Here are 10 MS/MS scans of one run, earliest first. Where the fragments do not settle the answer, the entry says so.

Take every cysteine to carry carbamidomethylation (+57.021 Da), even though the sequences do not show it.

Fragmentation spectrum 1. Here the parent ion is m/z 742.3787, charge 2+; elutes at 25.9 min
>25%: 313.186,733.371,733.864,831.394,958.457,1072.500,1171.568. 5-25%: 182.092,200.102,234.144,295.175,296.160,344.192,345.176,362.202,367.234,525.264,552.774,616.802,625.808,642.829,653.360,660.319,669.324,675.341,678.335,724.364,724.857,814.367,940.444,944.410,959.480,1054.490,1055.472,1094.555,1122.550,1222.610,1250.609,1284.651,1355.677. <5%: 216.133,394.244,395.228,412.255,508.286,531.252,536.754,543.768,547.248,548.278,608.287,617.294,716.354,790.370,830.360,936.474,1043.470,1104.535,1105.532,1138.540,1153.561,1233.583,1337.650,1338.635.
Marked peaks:
234.144	y2
362.202	y3
525.264	y4
653.360	y5
790.370	y6
958.457	y8
1072.500	y9
536.754	y9++
1171.568	y10
1284.651	y11
642.829	y11++
1355.677	y12
200.102	b2
313.186	b3
412.255	b4
831.394	b8
959.480	b9
1122.550	b10
1250.609	b11
625.808	b11++
1337.650	b12
669.324	b12++
216.133	y2-H2O
344.192	y3-H2O
345.176	y3-NH3
940.444	y8-H2O
1054.490	y9-H2O
1055.472	y9-NH3
1153.561	y10-H2O
182.092	b2-H2O
295.175	b3-H2O
296.160	b3-NH3
394.244	b4-H2O
395.228	b4-NH3
508.286	b5-H2O
814.367	b8-NH3
1104.535	b10-H2O
1105.532	b10-NH3
552.774	b10-H2O++
1233.583	b11-NH3
616.802	b11-H2O++
617.294	b11-NH3++
660.319	b12-H2O++
1094.555	a10
1222.610	a11
733.371	prec-H2O++
733.864	prec-NH3++
Rank 1: QALVNPADKYQSK, carrying a sodium ion in place of a proton (+21.982 Da) at an undetermined site
Assignment confidence: fairly confident

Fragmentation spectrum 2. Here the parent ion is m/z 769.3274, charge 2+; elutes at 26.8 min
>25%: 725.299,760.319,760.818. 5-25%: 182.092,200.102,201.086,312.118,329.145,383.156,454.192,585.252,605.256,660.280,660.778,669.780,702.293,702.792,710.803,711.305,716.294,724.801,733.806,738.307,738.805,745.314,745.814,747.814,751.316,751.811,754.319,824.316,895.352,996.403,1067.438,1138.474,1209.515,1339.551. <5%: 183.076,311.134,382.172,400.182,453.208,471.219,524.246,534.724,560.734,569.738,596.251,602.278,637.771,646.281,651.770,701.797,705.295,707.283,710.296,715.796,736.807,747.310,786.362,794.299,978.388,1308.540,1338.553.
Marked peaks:
824.316	y8
895.352	y9
996.403	y10
1067.438	y11
1138.474	y12
1209.515	y13
1338.553	y14
200.102	b2
329.145	b3
400.182	b4
471.219	b5
978.388	y10-H2O
182.092	b2-H2O
183.076	b2-NH3
311.134	b3-H2O
312.118	b3-NH3
382.172	b4-H2O
383.156	b4-NH3
453.208	b5-H2O
454.192	b5-NH3
524.246	b6-H2O
760.319	prec-H2O++
760.818	prec-NH3++
201.086	internal-AE
1339.551	y14 isotope
Rank 1: QAEAAATAPSPSAQEA, carrying a calcium ion in place of two protons (+37.947 Da) at an undetermined site
Assignment confidence: tentative

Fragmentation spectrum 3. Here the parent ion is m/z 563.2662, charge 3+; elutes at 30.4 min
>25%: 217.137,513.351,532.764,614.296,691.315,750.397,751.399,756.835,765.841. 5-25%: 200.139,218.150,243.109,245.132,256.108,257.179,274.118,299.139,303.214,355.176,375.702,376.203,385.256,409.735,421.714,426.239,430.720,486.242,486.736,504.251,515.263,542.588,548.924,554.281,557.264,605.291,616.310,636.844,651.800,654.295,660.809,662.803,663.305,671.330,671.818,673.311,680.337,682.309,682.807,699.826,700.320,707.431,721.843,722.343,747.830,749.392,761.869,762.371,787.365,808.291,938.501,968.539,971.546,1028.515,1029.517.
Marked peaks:
303.214	y2
513.351	y4
257.179	y4++
707.431	y6
430.720	y7++
504.251	y8++
532.764	y9++
614.296	y10++
245.132	b2
200.139	y3-NH3++
421.714	y7-H2O++
605.291	y10-H2O++
662.803	y11-H2O++
217.137	a2
557.264	prec-H2O+++
663.305	y11-H2O++ isotope
Rank 1: IMTDYGFEGHPLRK + an aluminium ion in place of three protons (+23.958 Da) (site open)
Assignment confidence: fairly confident

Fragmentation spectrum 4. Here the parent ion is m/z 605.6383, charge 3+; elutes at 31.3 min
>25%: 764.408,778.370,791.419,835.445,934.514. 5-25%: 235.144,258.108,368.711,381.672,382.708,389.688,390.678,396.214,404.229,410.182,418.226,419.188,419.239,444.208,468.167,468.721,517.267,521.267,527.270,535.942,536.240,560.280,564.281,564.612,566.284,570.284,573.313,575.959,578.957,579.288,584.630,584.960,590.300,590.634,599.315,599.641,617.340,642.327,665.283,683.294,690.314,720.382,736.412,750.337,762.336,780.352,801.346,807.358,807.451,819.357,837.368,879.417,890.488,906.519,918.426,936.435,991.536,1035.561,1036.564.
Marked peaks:
468.167	y4
683.294	y6
780.352	y7
390.678	y7++
419.239	b3
617.340	b5
764.408	b6
382.708	b6++
835.445	b7
418.226	b7++
934.514	b8
1035.561	b9
665.283	y6-H2O
762.336	y7-H2O
381.672	y7-H2O++
235.144	a2
736.412	a6
807.451	a7
906.519	a8
599.641	prec-H2O+++
1036.564	b9 isotope
Rank 1: YVRPTFAVTPSKPAQE and an aluminium ion in place of three protons (+23.958 Da), position not fixed by the fragments
Assignment confidence: fairly confident

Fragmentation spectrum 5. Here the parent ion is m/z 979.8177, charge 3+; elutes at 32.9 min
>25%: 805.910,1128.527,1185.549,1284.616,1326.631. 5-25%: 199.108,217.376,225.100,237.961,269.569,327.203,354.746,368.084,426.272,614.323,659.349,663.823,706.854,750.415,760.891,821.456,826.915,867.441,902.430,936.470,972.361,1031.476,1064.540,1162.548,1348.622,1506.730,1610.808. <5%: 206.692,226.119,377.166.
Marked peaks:
659.349	y6
902.430	y9
1031.476	y10
1128.527	y11
1185.549	y12
1284.616	y13
706.854	y14++
1610.808	y16
805.910	y16++
1162.548	y22++
750.415	b6
821.456	b7
936.470	b8
1064.540	b9
1326.631	b11
663.823	b11++
826.915	b14++
1506.730	b13-H2O
867.441	b15-H2O++
199.108	internal-PT
327.203	internal-PTK
426.272	internal-PTKV
Rank 1: KLLEEHADQFDPTKVGPEGGEEVQGAR isolated at M+1
Assignment confidence: confident
Mods: none
Chemical formula: C126H198N36O45

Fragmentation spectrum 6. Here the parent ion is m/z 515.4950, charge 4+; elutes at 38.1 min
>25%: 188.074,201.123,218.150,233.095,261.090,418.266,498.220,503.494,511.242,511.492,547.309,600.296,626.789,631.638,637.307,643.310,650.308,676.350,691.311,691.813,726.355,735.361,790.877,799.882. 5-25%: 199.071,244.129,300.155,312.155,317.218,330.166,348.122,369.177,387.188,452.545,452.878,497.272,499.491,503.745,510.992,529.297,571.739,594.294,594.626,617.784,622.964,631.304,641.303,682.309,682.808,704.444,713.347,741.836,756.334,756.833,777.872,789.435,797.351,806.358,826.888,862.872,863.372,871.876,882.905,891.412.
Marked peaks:
218.150	y2
317.218	y3
418.266	y4
547.309	y5
676.350	y6
789.435	y7
650.308	y11++
735.361	y13++
799.882	y14++
600.296	y16+++
643.310	y17+++
261.090	b2
348.122	b3
571.739	b10++
756.833	b13++
871.876	b15++
201.123	y2-NH3
529.297	y5-H2O
330.166	y6-NH3++
641.303	y11-H2O++
726.355	y13-H2O++
790.877	y14-H2O++
862.872	b15-H2O++
233.095	a2
510.992	prec-H2O++++
511.242	prec-NH3++++
300.155	internal-LEG
387.188	internal-SLEG
511.492	prec-NH3++++ isotope
863.372	b15-H2O++ isotope
Rank 1: MESLEGLTDKQIEETVAK plus a calcium ion in place of two protons (+37.947 Da), site not determined
Assignment confidence: fairly confident

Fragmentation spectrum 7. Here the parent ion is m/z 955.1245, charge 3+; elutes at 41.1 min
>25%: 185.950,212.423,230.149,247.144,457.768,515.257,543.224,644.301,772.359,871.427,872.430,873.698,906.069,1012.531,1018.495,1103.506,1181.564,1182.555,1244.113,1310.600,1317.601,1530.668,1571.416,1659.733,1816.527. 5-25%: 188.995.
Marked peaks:
515.257	y4
644.301	y5
772.359	y6
871.427	y7
1018.495	y8
1181.564	y9
1310.600	y10
230.149	b2
247.144	internal-FV
872.430	y7 isotope
Rank 1: TKEDAIAFAEKQGYEYFVQEPNER isolated at M+1
Assignment confidence: tentative
Could also be: TKEDAIAFAEKQ(+0.98)GYEYFVQEPNER, tentative
The 1 Da shift has two readings: isotope or deamidation.

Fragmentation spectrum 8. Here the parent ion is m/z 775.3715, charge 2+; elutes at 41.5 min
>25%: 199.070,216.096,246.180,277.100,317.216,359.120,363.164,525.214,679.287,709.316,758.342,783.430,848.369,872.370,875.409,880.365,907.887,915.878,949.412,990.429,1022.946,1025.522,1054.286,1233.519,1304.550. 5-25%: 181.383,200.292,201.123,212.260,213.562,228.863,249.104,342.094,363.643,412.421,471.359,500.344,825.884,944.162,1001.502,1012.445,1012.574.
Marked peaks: none
Rank 1: unassigned

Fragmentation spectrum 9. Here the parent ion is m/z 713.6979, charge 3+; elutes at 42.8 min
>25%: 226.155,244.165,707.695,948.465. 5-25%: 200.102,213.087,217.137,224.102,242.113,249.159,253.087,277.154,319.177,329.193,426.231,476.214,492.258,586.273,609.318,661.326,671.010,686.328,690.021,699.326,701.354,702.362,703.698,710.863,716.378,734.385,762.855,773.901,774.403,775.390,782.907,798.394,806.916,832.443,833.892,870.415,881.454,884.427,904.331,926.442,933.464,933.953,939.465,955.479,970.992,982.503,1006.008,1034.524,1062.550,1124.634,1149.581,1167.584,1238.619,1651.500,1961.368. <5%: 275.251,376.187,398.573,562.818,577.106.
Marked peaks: none
Rank 1: not identified

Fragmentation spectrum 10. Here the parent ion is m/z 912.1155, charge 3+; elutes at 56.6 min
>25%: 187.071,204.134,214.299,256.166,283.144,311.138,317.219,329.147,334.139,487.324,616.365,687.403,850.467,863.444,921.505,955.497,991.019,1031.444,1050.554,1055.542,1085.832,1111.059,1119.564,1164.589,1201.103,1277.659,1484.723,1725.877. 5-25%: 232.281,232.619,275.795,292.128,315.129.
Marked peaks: none
Rank 1: no confident match

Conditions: Source species: Thermochaetoides thermophila. Mitochondrial complex I was purified from the thermophilic fungus Chaetomium thermophilum for a cryo-EM structure study. A single proteomic run checks the protein composition of the purified complex. Sample conditions: material: purified mitochondrial complex I. Proteolysis was carried out with trypsin. Precursors were fragmented using HCD; instrument: Orbitrap Fusion Lumos.